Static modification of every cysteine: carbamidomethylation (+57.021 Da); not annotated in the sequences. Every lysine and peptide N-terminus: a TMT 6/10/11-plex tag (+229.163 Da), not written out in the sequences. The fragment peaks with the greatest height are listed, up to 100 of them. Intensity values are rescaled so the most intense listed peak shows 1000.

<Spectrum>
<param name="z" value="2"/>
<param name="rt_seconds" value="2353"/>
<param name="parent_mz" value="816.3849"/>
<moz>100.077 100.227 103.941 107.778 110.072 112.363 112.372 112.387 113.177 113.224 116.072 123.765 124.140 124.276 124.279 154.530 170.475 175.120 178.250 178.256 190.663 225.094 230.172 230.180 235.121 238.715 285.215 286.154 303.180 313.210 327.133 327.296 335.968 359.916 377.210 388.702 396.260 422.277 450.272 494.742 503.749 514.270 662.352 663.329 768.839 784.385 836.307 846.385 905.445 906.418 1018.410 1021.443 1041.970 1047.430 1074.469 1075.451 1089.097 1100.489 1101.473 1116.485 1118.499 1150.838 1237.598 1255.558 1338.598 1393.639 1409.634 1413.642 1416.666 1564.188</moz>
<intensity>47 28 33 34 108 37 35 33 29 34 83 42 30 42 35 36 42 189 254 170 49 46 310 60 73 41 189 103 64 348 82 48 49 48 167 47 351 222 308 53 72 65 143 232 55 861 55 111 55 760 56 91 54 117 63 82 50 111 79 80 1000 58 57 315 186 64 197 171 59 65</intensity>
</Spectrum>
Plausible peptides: {"M(ox)HPDNETCVQR": 0.99}
Formula: C62[13C]4H107N20[15N]O23S2 | Mass error: +9.7 ppm | Bond coverage: 7 of 10 | Organism: Desulfitobacterium hafniense | Neutral mass: 1630.755 Da | Order not shown by the fragments: N5-E6, T7-V9
Matched peaks:
- 110.07: Imm-H
- 175.12: y(1)
- 230.17: intact tag
- 286.15: y(2)-NH3
- 303.18: y(2)
- 327.13: internal PDN
- 377.21: b(1)
- 450.27: b(2)-CH4SO
- 514.27: b(2)
- 662.35: b(4)-CH4SO
- 663.33: y(5)
- 784.39: precursor-CH4SO++
- 905.45: b(6)-CH4SO
- 906.42: y(7)
- 1021.44: y(8)
- 1100.49: y(9)-H2O
- 1101.47: y(9)-NH3
- 1118.50: y(9)
- 1255.56: y(10)
- 1393.64: b(10)-CH4SO

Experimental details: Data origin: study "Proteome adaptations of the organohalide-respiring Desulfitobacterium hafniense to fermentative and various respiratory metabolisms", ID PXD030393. The sample comes from Desulfitobacterium hafniense DCB-2. Experimental condition: strain: DCB-2; material: cells; extract: OFF-Gel peptide fraction; fraction: 05. Proteolysis: trypsin. Spectra from Orbitrap Fusion Lumos, fragmentation method HCD.